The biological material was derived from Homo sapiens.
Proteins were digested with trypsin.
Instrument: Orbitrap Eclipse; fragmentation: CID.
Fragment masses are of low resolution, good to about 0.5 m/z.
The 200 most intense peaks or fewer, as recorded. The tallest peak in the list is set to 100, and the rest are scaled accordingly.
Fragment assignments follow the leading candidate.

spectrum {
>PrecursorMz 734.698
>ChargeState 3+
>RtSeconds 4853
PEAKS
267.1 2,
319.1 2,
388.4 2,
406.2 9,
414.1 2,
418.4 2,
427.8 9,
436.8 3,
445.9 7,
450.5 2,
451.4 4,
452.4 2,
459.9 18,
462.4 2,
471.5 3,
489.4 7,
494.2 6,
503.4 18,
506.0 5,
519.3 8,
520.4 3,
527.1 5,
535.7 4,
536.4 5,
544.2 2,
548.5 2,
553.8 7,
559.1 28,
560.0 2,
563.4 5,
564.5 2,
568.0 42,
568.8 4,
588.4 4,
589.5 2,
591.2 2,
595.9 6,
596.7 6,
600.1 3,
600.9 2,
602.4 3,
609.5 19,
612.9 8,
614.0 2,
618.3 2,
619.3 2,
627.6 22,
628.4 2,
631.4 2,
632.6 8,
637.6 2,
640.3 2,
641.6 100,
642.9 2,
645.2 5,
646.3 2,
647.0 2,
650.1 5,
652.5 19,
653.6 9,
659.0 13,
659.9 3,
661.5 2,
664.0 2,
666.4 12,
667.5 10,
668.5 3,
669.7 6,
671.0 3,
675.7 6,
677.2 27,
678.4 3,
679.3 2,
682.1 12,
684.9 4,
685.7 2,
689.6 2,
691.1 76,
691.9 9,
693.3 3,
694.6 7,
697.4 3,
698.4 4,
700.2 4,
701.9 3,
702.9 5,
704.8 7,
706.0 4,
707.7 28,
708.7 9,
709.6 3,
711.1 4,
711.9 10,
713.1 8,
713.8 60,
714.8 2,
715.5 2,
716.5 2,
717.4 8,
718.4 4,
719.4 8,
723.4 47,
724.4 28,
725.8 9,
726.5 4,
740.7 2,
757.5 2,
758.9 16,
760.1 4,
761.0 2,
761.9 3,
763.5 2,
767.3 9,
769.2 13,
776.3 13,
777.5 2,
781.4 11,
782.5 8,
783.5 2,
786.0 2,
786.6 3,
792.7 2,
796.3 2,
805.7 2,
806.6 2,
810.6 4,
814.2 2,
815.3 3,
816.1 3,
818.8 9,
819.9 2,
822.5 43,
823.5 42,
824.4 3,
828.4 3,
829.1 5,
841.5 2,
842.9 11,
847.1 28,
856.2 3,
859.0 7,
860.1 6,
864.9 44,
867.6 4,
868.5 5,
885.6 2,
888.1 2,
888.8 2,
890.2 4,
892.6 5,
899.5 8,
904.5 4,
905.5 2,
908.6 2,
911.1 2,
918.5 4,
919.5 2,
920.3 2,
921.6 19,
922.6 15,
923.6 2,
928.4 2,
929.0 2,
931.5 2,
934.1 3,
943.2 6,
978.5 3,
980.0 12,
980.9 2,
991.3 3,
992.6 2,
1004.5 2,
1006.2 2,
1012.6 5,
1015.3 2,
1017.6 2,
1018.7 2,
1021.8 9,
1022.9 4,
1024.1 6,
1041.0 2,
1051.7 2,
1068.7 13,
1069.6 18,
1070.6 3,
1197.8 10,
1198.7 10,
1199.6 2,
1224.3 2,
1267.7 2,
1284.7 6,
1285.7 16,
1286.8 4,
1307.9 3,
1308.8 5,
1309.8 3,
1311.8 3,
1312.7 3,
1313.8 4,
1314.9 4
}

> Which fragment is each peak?
406.2 is y4; 519.3 is y5; 666.4 is y6; 723.4 is y7; 822.5 is y8; 921.6 is y9; 1068.7 is y10; 1197.8 is y11; 1284.7 is y12; 776.3 is y14^2; 652.5 is b3; 781.4 is b4; 918.5 is b5; 459.9 is b5^2; 503.4 is b6^2; 568.0 is b7^2; 641.6 is b8^2; 691.1 is b9^2; 769.2 is b11^2; 842.9 is b12^2; 632.6 is b8-H2O^2; 682.1 is b9-H2O^2; 520.4 is y5 isotope; 653.6 is b3 isotope; 724.4 is y7 isotope; 919.5 is b5 isotope

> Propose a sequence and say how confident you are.
[TMTpro]-M[Oxidation]AEEHSEFVVGFISGSR
Conf.: 99%

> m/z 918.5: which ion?
m/z 918.5 is assigned as b5, that is, the first 5 residues (MAEEH), charge 1+.

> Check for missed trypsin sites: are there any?
No site was missed.